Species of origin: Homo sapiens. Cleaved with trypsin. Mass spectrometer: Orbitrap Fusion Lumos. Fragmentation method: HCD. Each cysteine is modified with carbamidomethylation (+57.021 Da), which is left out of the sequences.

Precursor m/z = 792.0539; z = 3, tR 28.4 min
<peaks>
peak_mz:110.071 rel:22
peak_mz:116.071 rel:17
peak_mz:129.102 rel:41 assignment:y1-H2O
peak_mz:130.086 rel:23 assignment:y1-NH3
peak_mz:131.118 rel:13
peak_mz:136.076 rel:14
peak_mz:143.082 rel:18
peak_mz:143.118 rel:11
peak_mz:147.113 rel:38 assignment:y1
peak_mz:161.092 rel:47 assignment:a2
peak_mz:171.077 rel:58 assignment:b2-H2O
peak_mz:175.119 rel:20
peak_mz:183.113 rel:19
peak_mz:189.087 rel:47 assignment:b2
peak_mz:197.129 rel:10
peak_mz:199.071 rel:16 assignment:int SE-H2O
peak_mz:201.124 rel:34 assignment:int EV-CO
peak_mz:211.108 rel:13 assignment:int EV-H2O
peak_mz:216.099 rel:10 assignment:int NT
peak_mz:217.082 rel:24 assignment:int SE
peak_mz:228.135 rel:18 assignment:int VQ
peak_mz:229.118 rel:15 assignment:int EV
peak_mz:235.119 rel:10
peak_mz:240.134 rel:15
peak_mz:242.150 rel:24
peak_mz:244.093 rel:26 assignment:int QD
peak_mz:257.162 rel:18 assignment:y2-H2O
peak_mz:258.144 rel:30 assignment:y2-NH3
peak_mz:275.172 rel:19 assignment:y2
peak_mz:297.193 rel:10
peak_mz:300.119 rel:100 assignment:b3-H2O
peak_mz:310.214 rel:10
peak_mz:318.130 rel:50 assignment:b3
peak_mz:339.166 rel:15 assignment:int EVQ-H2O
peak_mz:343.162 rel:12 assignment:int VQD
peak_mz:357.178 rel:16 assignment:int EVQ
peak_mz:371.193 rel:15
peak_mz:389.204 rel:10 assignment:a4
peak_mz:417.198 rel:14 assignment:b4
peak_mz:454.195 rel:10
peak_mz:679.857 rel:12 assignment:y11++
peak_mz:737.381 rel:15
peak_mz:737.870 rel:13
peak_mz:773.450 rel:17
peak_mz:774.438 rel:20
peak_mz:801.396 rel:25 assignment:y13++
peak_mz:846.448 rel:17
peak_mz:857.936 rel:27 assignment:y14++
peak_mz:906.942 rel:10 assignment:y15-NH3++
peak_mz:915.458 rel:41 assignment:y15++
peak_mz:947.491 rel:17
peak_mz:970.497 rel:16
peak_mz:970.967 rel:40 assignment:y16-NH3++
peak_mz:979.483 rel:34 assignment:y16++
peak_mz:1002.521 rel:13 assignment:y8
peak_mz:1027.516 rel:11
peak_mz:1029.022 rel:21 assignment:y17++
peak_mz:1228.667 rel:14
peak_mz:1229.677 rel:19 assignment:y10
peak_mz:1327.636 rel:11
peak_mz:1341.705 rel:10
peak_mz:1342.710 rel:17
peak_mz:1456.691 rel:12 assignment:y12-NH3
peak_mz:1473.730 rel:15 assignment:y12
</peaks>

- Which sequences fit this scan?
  {"TSEVQDLQDEVQRENTNLQK": "99%"}
Likely interfering peptide: LQNPAITGPAVPYSR (2+), giving y1 175.119, b2 242.150, y8 846.448, y9 947.491, y12 1228.667, y13 1342.710